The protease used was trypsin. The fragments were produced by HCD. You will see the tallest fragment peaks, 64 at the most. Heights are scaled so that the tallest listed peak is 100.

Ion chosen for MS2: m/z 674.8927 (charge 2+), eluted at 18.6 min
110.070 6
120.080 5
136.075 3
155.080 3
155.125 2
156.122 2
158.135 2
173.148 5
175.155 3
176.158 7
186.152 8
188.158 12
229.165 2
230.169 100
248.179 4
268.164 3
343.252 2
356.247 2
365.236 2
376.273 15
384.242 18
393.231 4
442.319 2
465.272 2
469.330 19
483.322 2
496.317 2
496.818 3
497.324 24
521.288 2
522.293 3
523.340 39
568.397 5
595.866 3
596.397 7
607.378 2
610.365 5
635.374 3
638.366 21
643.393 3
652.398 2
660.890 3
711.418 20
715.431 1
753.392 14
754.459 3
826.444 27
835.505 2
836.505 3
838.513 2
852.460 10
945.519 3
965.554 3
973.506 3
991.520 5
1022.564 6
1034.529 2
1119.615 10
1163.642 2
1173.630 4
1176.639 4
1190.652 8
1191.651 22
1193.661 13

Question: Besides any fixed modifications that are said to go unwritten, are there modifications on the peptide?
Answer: Yes, the peptide has a TMT 6/10/11-plex tag on the N-terminus and a TMT 6/10/11-plex tag on K8.

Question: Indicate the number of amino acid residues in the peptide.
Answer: Number of residues: 8.

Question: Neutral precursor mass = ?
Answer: 1347.771 Da, calculated as (m/z − 1.00728) × 2.

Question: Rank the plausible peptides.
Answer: [TMT6plex]-PGLVDDFK[TMT6plex] 99%

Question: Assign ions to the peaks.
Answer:
| m/z | ion |
|---|---|
| 120.080 | imm F |
| 230.169 | whole tag |
| 356.247 | a2 |
| 376.273 | y1 |
| 384.242 | b2 |
| 469.330 | a3 |
| 497.324 | b3 |
| 523.340 | y2 |
| 568.397 | a4 |
| 596.397 | b4 |
| 638.366 | y3 |
| 711.418 | b5 |
| 753.392 | y4 |
| 826.444 | b6 |
| 852.460 | y5 |
| 945.519 | a7 |
| 973.506 | b7 |
| 1022.564 | y7 |

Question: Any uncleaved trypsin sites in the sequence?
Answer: Missed cleavages: none.